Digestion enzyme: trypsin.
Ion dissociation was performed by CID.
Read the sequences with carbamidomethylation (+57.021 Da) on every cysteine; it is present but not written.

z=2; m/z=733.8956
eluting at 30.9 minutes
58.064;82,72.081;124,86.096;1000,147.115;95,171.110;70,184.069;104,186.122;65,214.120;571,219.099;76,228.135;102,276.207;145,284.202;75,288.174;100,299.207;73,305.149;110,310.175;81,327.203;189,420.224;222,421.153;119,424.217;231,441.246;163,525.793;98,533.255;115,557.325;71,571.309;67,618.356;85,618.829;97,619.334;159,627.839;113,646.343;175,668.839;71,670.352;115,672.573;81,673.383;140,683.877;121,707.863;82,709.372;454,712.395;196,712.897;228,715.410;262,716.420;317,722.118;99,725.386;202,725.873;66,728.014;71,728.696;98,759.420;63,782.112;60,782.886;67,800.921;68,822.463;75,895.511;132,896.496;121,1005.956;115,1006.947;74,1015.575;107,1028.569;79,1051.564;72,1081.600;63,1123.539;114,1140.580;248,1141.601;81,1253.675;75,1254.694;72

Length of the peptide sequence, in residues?
12 residues in total.

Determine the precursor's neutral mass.
Take the m/z, subtract 1.00728, multiply what remains by 2, and you get 1465.777 Da.

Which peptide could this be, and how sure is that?
(+43.01)-GILNMFQMTIKK
Confidence: 85%
Runners-up: none in contention

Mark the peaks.
y1 147.115, y7 895.511, y9 1140.580, y10 1253.675, y11^2 683.877, b2 214.120, b3 327.203, b4 441.246, y10-NH3^2 618.829, b4-NH3 424.217, a2 186.122, a3 299.207, precursor-NH3^2 725.386, imm(L/I) 86.096

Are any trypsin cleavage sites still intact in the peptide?
1 missed: after K11.

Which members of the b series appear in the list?
b2, b3 and b4.

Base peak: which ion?
The annotation at m/z 86.096 is imm(L/I), which stands for the immonium ion of leucine or isoleucine.

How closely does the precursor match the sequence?
A theoretical m/z of 733.8965 puts the error at -1.3 ppm.